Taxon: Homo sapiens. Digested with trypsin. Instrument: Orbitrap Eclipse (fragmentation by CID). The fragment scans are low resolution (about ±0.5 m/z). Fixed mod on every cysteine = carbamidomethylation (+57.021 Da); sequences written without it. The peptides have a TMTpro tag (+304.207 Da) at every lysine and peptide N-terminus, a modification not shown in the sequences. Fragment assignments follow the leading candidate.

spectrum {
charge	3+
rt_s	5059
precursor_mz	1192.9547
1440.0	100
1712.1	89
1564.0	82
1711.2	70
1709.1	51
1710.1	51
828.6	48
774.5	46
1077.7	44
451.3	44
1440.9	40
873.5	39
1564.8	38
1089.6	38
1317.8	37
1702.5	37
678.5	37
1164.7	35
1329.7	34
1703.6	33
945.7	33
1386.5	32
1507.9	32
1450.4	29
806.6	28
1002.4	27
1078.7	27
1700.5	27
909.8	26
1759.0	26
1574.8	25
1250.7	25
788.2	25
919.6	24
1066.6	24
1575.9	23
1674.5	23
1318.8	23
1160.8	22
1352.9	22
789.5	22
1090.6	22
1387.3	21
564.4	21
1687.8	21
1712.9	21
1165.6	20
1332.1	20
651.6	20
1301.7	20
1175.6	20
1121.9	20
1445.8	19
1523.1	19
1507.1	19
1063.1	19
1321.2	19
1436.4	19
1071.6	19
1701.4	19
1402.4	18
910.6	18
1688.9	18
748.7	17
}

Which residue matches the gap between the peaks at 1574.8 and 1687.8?
Gap of 113.0 observed, consistent with residue mass 113.1 for leucine or isoleucine (L/I).

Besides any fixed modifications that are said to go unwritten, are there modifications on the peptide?
No, nothing to report.

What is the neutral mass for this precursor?
3575.842 Da; that is (m/z − 1.00728) times 3.

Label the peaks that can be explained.
451.3: y1 | 564.4: y2 | 678.5: y3 | 806.6: y4 | 919.6: y5 | 1077.7: y7 | 1164.7: y8 | 1301.7: y9 | 651.6: y9^2 | 909.8: y13^2 | 945.7: y14^2 | 1002.4: y15^2 | 1066.6: y16^2 | 1352.9: y21^2 | 1402.4: y22^2 | 1523.1: y24^2 | 774.5: b4 | 873.5: b5 | 1089.6: b7 | 1317.8: b9 | 1445.8: b10 | 1574.8: b11 | 1687.8: b12 | 1759.0: b13 | 1250.7: b19^2 | 1329.7: b21^2 | 1386.5: b22^2 | 1450.4: b23^2 | 1507.1: b24^2 | 1564.0: b25^2 | 789.5: y4-17 | 1071.6: b7-18 | 1078.7: y7 isotope | 1090.6: b7 isotope | 1165.6: y8 isotope | 1318.8: b9 isotope | 1575.9: b11 isotope | 1688.9: b12 isotope

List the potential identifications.
NLLEVSEVEQELACQNDHSSALQNIK
Confidence in the match: secure, 99%

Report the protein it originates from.
Vacuolar protein sorting-associated protein 45 (VPS45, Q9NRW7), residues 346 to 371.

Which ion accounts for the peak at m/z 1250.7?
What appears at m/z 1250.7 is b19^2, namely the first 19 residues (NLLEVSEVEQELACQNDHS), charge 2+.

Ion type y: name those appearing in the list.
y1, y2, y3, y4, y5, y7, y8, y9, y13, y14, y15, y16, y21, y22 and y24.

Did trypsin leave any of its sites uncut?
Missed sites: 0.